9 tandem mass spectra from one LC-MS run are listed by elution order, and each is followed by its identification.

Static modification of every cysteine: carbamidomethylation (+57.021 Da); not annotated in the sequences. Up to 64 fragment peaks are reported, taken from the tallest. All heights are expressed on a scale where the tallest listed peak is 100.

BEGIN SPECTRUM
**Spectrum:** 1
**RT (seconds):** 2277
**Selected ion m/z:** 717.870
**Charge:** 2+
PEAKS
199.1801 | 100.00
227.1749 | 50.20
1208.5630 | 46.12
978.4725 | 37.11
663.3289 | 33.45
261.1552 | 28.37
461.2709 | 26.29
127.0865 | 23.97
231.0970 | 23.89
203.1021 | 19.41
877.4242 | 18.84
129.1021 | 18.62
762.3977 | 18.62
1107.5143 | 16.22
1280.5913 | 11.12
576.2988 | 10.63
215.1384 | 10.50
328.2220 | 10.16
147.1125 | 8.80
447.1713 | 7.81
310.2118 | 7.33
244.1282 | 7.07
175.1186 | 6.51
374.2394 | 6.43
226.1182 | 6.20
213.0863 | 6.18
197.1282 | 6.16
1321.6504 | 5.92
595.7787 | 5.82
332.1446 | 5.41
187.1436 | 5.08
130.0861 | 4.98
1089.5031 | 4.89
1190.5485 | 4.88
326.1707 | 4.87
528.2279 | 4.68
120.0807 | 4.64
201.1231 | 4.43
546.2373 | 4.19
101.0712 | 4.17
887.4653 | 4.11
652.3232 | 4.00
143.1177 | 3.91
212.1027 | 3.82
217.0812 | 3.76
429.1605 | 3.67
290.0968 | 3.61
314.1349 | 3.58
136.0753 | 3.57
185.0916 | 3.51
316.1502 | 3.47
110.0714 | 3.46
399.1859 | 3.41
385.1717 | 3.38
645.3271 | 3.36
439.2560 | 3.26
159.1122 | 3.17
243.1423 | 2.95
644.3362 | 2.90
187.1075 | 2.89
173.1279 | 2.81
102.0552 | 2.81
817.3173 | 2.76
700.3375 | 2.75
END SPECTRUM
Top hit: ILTETDVSDSINK (0.99)
PTMs: none | Calculated mass: 1433.7250 Da | Backbone bonds with an ion: 12 of 12 | Protein's organism: Phaeodactylum tricornutum | Order not fixed by the main ion series: none
Assigned peaks:
147.1125 → y1
261.1552 → y2
374.2394 → y3
461.2709 → y4
576.2988 → y5
663.3289 → y6
762.3977 → y7
877.4242 → y8
978.4725 → y9
1107.5143 → y10
1208.5630 → y11
1321.6504 → y12
227.1749 → b2
328.2220 → b3
129.1021 → y1-H2O
130.0861 → y1-NH3
243.1423 → y2-H2O
244.1282 → y2-NH3
1089.5031 → y10-H2O
1190.5485 → y11-H2O
595.7787 → y11-H2O²⁺
652.3232 → y12-H2O²⁺
310.2118 → b3-H2O
439.2560 → b4-H2O
199.1801 → a2
159.1122 → internal VS-CO
173.1279 → internal SI-CO
187.1075 → internal VS
187.1436 → internal LT-CO
197.1282 → internal LT-H2O
201.1231 → internal SI
203.1021 → internal TE-CO
213.0863 → internal TE-H2O
215.1384 → internal LT
217.0812 → internal TD
231.0970 → internal TE
290.0968 → internal SDS
314.1349 → internal TET-H2O
316.1502 → internal TDV
332.1446 → internal TET
447.1713 → internal TETD
102.0552 → imm(E)

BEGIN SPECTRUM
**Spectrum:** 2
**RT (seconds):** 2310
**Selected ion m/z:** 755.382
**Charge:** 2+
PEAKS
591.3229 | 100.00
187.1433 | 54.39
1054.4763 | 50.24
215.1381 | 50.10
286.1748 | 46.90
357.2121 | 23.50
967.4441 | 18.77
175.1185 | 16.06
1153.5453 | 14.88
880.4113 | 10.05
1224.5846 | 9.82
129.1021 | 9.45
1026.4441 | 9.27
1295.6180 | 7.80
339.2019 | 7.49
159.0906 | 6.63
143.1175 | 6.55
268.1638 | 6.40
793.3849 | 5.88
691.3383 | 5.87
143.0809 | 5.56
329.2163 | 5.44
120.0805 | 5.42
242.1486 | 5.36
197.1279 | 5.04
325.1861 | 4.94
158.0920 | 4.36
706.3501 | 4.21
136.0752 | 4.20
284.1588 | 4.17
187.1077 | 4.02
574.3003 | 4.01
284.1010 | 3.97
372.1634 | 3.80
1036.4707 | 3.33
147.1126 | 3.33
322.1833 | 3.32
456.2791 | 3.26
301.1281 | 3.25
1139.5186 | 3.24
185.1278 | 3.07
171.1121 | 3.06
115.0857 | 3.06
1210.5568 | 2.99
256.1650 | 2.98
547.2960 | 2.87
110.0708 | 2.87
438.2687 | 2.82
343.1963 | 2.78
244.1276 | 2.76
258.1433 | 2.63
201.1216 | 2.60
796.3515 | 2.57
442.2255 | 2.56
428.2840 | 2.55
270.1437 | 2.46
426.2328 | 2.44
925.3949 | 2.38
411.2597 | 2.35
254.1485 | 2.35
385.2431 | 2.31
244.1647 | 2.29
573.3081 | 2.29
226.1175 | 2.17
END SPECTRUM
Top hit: TLAAVSSSSDPTAFR (0.99)
PTMs: none | Calculated mass: 1508.7471 Da | Backbone bonds with an ion: 11 of 14 | Protein's organism: Phaeodactylum tricornutum | Order not fixed by the main ion series: T1-L2, P11-A13
Assigned peaks:
175.1185 → y1
322.1833 → y2
591.3229 → y5
706.3501 → y6
793.3849 → y7
880.4113 → y8
967.4441 → y9
1054.4763 → y10
1153.5453 → y11
1224.5846 → y12
1295.6180 → y13
215.1381 → b2
286.1748 → b3
357.2121 → b4
456.2791 → b5
158.0920 → y1-NH3
573.3081 → y5-H2O
574.3003 → y5-NH3
1036.4707 → y10-H2O
197.1279 → b2-H2O
268.1638 → b3-H2O
339.2019 → b4-H2O
438.2687 → b5-H2O
187.1433 → a2
329.2163 → a4
428.2840 → a5
115.0857 → internal AA-CO
143.0809 → internal AA
143.1175 → internal AV-CO
171.1121 → internal AV
185.1278 → internal LA
187.1077 → internal VS
242.1486 → internal AAV
256.1650 → internal LAA
258.1433 → internal AVS
270.1437 → internal PTA
120.0805 → imm(F)

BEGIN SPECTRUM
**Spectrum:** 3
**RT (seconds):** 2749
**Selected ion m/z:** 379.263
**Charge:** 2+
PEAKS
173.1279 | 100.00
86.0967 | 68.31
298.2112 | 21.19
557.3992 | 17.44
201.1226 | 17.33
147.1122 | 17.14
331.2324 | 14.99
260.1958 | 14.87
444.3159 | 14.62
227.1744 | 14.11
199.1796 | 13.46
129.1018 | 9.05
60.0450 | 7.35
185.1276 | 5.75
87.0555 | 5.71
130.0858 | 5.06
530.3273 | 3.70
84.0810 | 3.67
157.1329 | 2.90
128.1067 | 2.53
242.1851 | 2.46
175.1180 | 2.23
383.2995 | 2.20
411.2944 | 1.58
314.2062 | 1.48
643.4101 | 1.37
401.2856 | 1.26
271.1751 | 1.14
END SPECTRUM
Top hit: SLILALK (0.90); alternatively SLLLALK (0.10)
The I/L forms fit the peaks equally well.
PTMs: none | Calculated mass: 756.5109 Da | Backbone bonds with an ion: 5 of 6 | Protein's organism: Phaeodactylum tricornutum | Order not fixed by the main ion series: S1-L2
Assigned peaks under the best match:
147.1122 → y1
260.1958 → y2
331.2324 → y3
444.3159 → y4
557.3992 → y5
201.1226 → b2
314.2062 → b3
129.1018 → y1-H2O
130.0858 → y1-NH3
242.1851 → y2-H2O
60.0450 → a1
173.1279 → a2
157.1329 → internal LA-CO
185.1276 → internal LA
199.1796 → internal LI-CO
227.1744 → internal LI
298.2112 → internal ILA
411.2944 → internal LILA
84.0810 → imm(K-NH3)
86.0967 → imm(L/I)

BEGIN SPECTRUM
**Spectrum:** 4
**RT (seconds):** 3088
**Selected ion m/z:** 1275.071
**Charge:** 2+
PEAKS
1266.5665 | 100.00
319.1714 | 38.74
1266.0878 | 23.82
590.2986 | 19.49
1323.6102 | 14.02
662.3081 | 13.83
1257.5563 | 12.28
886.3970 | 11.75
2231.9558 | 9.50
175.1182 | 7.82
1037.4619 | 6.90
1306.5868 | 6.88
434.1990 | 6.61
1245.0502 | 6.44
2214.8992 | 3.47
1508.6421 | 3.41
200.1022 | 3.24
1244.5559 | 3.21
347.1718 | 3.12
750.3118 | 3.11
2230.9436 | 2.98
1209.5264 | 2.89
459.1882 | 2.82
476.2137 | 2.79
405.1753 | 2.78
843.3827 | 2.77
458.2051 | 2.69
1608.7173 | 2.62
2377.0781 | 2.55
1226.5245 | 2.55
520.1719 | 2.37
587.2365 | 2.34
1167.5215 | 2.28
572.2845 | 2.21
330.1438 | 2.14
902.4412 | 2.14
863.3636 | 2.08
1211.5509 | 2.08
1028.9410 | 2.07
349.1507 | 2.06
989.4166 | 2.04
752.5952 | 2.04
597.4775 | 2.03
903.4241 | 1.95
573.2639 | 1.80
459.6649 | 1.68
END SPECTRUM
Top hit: QAFEQYGTVSDCFLPTDRDSGR (0.90)
PTMs: only the fixed ones | Calculated mass: 2548.1289 Da | Backbone bonds with an ion: 9 of 21 | Protein's organism: Phaeodactylum tricornutum | Order not fixed by the main ion series: Q1-A2, Q5-D11, C12-L14, P15-D17, S20-G21
Assigned peaks:
175.1182 → y1
319.1714 → y3
434.1990 → y4
590.2986 → y5
903.4241 → y8
1323.6102 → y11
662.3081 → y11²⁺
1037.4619 → y18²⁺
200.1022 → b2
347.1718 → b3
476.2137 → b4
1226.5245 → b11
2230.9436 → b19
572.2845 → y5-H2O
573.2639 → y5-NH3
886.3970 → y8-NH3
1306.5868 → y11-NH3
1508.6421 → y13-NH3
1028.9410 → y18-NH3²⁺
330.1438 → b3-NH3
458.2051 → b4-H2O
459.1882 → b4-NH3
587.2365 → b5-NH3
750.3118 → b6-NH3
1266.5665 → prec-NH3²⁺
349.1507 → internal QYG
405.1753 → internal FEQ

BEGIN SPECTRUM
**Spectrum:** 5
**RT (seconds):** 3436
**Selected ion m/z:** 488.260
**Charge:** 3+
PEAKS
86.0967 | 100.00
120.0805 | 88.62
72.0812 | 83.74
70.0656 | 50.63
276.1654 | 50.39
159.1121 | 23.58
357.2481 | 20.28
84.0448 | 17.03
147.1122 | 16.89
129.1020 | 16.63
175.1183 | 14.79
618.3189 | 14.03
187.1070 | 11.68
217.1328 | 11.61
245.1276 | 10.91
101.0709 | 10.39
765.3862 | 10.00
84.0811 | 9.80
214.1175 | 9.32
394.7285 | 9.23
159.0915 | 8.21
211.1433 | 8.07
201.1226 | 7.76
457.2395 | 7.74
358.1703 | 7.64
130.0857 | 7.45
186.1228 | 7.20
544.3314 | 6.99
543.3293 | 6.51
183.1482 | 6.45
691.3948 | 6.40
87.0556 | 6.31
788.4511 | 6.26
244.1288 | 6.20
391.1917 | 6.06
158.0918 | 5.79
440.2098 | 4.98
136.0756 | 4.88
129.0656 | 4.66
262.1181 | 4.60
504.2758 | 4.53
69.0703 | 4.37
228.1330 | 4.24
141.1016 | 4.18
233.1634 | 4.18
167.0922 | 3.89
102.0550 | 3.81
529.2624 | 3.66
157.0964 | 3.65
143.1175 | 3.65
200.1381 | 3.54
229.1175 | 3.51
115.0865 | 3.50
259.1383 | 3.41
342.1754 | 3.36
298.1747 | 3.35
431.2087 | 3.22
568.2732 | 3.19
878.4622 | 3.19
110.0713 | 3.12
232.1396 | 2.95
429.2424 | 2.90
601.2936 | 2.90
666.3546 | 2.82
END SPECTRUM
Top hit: SGVNVQIFNLDTR (0.99)
PTMs: none | Calculated mass: 1461.7576 Da | Backbone bonds with an ion: 10 of 12 | Protein's organism: Phaeodactylum tricornutum | Order not fixed by the main ion series: S1-V3
Assigned peaks:
175.1183 → y1
276.1654 → y2
391.1917 → y3
504.2758 → y4
618.3189 → y5
765.3862 → y6
878.4622 → y7
244.1288 → b3
358.1703 → b4
457.2395 → b5
158.0918 → y1-NH3
259.1383 → y2-NH3
601.2936 → y5-NH3
440.2098 → b5-NH3
568.2732 → b6-NH3
429.2424 → a5
129.1020 → internal GV-CO
157.0964 → internal GV
186.1228 → internal VN-CO
200.1381 → internal VQ-CO
201.1226 → internal LD-CO
214.1175 → internal VN
228.1330 → internal VQ
229.1175 → internal LD
262.1181 → internal FN
342.1754 → internal NVQ
72.0812 → imm(V)
84.0448 → imm(Q-NH3)
86.0967 → imm(L/I)
87.0556 → imm(N)
101.0709 → imm(Q)
120.0805 → imm(F)

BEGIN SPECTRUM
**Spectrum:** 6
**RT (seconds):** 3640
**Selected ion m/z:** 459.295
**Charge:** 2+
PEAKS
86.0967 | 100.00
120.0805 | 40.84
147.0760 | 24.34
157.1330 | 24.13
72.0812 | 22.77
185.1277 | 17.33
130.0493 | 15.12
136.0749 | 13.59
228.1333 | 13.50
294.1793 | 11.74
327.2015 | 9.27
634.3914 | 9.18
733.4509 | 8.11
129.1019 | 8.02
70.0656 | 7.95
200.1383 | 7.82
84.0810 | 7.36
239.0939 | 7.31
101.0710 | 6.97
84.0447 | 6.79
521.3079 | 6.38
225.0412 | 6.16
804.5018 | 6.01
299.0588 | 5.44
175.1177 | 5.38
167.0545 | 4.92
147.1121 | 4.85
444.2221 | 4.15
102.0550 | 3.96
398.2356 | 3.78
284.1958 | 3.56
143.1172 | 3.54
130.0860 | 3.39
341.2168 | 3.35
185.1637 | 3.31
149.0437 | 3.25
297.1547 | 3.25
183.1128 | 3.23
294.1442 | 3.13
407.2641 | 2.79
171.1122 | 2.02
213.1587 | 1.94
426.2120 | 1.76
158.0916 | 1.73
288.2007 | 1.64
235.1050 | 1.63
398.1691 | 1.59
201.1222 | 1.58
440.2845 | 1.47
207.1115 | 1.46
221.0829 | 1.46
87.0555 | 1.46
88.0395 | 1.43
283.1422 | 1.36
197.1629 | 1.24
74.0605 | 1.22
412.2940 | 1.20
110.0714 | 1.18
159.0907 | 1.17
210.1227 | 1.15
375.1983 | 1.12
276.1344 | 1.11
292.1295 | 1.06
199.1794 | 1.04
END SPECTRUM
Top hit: LAVLNIFK (0.99)
PTMs: none | Calculated mass: 916.5746 Da | Backbone bonds with an ion: 7 of 7 | Protein's organism: Phaeodactylum tricornutum | Order not fixed by the main ion series: none
Assigned peaks:
147.1121 → y1
294.1793 → y2
407.2641 → y3
521.3079 → y4
634.3914 → y5
733.4509 → y6
804.5018 → y7
185.1277 → b2
284.1958 → b3
129.1019 → y1-H2O
130.0860 → y1-NH3
157.1330 → a2
143.1172 → internal AV-CO
171.1122 → internal AV
185.1637 → internal VL-CO
200.1383 → internal LN-CO
213.1587 → internal VL
228.1333 → internal LN
327.2015 → internal VLN
341.2168 → internal LNI
375.1983 → internal NIF
398.2356 → internal AVLN
440.2845 → internal VLNI
72.0812 → imm(V)
84.0810 → imm(K-NH3)
86.0967 → imm(L/I)
87.0555 → imm(N)
120.0805 → imm(F)

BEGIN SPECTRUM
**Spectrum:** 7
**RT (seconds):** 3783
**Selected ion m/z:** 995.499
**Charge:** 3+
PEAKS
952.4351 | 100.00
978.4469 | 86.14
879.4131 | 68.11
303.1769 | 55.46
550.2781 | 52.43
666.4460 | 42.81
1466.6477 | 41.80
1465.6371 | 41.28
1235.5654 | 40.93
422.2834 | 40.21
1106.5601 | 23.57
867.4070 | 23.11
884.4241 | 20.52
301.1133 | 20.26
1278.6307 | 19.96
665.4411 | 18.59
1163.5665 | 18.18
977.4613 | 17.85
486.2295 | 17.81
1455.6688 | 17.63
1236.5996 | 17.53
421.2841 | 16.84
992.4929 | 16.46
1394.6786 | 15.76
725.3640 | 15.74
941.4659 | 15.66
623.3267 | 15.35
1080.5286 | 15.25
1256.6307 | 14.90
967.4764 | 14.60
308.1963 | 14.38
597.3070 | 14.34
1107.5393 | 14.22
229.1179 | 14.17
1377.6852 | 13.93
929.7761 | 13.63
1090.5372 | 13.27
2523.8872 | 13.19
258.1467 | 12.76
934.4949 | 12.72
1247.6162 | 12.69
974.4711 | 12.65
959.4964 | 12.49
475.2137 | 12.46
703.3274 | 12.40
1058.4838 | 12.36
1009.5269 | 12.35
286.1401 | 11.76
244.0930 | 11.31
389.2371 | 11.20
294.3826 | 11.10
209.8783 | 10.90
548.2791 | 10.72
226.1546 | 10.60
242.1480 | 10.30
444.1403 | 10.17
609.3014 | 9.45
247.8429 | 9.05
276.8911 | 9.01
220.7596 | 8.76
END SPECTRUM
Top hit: VVYEGLKGGLDFLKDDENINSQPFMR (0.90)
PTMs: none | Calculated mass: 2983.4750 Da | Backbone bonds with an ion: 7 of 25 | Protein's organism: Phaeodactylum tricornutum | Order not fixed by the main ion series: V1-E4, L6-K14, E17-N18, N20-Q22, P23-R26
Assigned peaks:
550.2781 → y4
879.4131 → y7
992.4929 → y8
1235.5654 → y10
1465.6371 → y12
1247.6162 → y22²⁺
548.2791 → b5
974.4711 → y8-H2O
286.1401 → internal GLD
1466.6477 → y12 isotope

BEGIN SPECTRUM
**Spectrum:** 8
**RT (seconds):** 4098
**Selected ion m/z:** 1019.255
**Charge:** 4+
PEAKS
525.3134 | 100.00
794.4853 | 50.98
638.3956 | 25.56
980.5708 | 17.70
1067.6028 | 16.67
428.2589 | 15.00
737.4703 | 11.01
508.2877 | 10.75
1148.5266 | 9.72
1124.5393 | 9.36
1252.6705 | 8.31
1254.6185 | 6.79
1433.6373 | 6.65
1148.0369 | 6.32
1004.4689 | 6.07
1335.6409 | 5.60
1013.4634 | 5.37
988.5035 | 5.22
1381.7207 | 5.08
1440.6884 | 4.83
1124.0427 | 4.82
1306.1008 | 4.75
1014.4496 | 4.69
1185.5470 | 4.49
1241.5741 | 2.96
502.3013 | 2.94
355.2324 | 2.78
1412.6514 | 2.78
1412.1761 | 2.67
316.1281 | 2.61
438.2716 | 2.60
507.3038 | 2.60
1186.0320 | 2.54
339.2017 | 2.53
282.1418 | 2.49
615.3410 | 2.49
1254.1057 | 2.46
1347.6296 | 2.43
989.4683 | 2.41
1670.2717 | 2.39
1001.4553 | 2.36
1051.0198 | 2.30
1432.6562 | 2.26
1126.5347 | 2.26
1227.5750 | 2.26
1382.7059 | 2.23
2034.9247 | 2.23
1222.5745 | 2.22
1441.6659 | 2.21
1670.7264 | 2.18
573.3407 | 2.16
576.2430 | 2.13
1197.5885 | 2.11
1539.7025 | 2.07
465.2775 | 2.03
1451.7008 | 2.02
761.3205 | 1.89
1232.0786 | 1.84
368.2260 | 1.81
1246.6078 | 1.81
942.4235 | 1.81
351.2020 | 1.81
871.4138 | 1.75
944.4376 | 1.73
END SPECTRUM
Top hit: IVGPLATGETCHVVIDHEGNFPYWEGQSWGVIPPGVR (0.90)
PTMs: only the fixed ones | Calculated mass: 4072.9894 Da | Backbone bonds with an ion: 11 of 36 | Order not fixed by the main ion series: I1-F21, P22-Y23, G26-Q27, P34-R37
Assigned peaks:
428.2589 → y4
525.3134 → y5
638.3956 → y6
737.4703 → y7
794.4853 → y8
980.5708 → y9
1067.6028 → y10
1252.6705 → y12
1381.7207 → y13
1124.0427 → b21²⁺
1254.1057 → b23²⁺
508.2877 → y5-NH3
1197.5885 → y21-H2O²⁺
316.1281 → internal WE
339.2017 → internal GPLA
351.2020 → internal PPGV
576.2430 → internal PYWE
761.3205 → internal PYWEGQ
1124.5393 → b21²⁺ isotope

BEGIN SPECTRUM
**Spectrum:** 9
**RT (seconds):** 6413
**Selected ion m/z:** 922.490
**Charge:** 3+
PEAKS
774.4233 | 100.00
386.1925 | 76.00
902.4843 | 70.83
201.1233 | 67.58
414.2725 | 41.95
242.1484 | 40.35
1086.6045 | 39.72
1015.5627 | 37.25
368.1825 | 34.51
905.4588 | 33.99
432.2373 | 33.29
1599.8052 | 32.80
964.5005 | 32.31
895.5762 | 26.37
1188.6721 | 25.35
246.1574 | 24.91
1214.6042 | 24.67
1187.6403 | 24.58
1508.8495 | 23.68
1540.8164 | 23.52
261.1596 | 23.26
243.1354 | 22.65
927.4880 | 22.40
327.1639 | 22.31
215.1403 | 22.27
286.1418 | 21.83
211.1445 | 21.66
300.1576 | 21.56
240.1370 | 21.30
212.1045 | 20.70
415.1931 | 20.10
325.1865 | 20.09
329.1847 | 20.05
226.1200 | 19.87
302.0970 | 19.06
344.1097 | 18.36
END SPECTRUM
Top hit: TVGSIVVMIDLVMGYTAIQSAAIWAR (0.90)
PTMs: none | Calculated mass: 2764.4656 Da | Backbone bonds with an ion: 8 of 25 | Protein's organism: Phaeodactylum tricornutum | Order not fixed by the main ion series: T1-V2, G3-D10, L11-Y15, A17-I18, S20-I23, A25-R26
Assigned peaks:
246.1574 → y2
432.2373 → y3
774.4233 → y7
902.4843 → y8
1086.6045 → y10
1187.6403 → y11
201.1233 → b2
1015.5627 → b10
240.1370 → b3-H2O
327.1639 → b4-H2O
329.1847 → internal IQS

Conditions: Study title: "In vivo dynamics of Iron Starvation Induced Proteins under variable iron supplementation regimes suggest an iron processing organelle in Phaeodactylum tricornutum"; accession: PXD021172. Source species: Phaeodactylum tricornutum. Conditions of this sample: material: cells. Cleaved with trypsin. The mass spectrometer used for acquisition was Q Exactive Plus.